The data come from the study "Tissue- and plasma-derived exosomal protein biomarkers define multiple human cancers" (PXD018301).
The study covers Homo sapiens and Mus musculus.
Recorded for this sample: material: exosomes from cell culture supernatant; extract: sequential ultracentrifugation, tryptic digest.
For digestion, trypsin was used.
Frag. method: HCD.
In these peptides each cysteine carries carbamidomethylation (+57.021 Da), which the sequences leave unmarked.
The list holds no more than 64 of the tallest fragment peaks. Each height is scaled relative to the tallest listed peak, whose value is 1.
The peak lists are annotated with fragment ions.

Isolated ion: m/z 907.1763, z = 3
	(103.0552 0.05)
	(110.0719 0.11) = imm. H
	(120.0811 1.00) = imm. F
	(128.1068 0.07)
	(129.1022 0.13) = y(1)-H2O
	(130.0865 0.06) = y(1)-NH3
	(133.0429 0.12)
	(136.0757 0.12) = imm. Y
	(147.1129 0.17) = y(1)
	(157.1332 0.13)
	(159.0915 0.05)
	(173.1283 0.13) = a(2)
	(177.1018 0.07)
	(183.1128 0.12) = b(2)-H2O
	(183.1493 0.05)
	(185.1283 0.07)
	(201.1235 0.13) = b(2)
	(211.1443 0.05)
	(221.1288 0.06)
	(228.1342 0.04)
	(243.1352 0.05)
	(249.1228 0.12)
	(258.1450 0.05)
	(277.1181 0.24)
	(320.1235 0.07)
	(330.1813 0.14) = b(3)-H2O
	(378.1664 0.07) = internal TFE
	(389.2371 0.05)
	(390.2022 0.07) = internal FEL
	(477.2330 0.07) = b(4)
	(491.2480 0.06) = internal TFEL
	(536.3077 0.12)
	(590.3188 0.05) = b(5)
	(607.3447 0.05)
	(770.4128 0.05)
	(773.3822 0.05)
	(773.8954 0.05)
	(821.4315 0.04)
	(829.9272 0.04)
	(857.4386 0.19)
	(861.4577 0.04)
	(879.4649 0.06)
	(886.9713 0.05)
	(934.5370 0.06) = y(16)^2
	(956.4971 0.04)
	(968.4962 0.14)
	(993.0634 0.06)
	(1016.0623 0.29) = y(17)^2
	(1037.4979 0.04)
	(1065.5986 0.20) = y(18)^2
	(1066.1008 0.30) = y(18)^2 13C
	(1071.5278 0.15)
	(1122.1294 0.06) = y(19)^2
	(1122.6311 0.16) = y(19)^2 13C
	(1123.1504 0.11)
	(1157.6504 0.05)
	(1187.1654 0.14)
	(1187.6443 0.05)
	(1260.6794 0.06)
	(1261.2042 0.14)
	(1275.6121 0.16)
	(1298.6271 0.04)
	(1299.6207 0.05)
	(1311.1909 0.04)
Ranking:
1. VTFELVYEELLARHLGAYELLLK (prob. 90%)
Monoisotopic mass: 2718.4996 Da
Precursor error: +2.7 ppm
Matched intensity: 51%
Backbone bonds with an ion: 6 of 22
Observed mass: 2718.507 Da